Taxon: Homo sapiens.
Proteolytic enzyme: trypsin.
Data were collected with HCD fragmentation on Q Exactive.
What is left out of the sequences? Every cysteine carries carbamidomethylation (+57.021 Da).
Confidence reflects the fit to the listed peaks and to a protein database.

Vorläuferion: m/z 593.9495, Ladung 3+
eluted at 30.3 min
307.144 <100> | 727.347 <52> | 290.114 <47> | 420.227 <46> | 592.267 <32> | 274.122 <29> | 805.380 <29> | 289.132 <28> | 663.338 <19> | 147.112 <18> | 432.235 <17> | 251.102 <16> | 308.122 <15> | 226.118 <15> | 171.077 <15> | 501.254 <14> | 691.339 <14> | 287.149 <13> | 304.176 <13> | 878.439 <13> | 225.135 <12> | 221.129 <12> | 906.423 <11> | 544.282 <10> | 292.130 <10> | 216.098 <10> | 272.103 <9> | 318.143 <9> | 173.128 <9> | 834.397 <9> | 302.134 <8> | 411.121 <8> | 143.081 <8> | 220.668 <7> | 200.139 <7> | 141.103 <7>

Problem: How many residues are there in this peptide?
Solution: 14 residues in total.

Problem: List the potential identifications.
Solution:
1. FRQCVNTFGSYICK - 0.99

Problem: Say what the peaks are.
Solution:
307.144	y2
727.347	y6
290.114	y2-NH3
420.227	y3
592.267	b4
274.122	int(IC)
805.380	b6
289.132	y2-H2O
663.338	a5
147.112	y1
432.235	b3
251.102	int(SY)
308.122	int(GSY)
691.339	b5
287.149	b2-NH3
304.176	b2
906.423	b7
292.130	int(FGS)
216.098	int(NT)